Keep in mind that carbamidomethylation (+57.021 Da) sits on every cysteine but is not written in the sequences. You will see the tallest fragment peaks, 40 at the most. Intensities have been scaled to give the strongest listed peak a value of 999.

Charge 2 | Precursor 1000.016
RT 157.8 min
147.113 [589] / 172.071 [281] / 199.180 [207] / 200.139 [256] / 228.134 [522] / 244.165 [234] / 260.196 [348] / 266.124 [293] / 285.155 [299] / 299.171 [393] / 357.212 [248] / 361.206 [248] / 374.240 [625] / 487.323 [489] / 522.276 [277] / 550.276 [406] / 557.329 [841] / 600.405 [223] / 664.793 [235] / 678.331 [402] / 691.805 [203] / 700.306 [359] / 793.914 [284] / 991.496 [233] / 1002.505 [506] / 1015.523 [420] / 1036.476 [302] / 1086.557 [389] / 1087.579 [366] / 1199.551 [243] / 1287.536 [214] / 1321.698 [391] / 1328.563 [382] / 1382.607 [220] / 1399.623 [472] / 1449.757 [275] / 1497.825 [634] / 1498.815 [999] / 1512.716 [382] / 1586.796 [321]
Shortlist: {"GNIQHQTQEYEALLNIK": 0.99}
Modified residues: none
Assigned peaks: 147.113: y(1) +K, 260.196: y(2) +I, 374.240: y(3) +N, 487.323: y(4) +L, 600.405: y(5) +L, 1321.698: y(11), 1449.757: y(12) +Q, 1586.796: y(13) +H, 793.914: y(13)++, 172.071: b(2) +GN, 285.155: b(3) +I, 550.276: b(5) +QH, 678.331: b(6) +Q, 1036.476: b(9) +TQE, 1199.551: b(10) +Y, 664.793: b(11)++ +E, 1399.623: b(12) +A, 700.306: b(12)++, 1512.716: b(13) +L, 357.212: y(3)-NH3, 1382.607: b(12)-NH3, 691.805: b(12)-NH3++, 522.276: a(5), 991.496: precursor-NH3++, 200.139: internal-NI-CO, 228.134: internal-NI, 266.124: internal-QH

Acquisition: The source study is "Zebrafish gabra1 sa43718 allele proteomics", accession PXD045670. Organism: Danio rerio. Enzyme used for proteolysis: trypsin. Measurements were performed with Q Exactive as the instrument.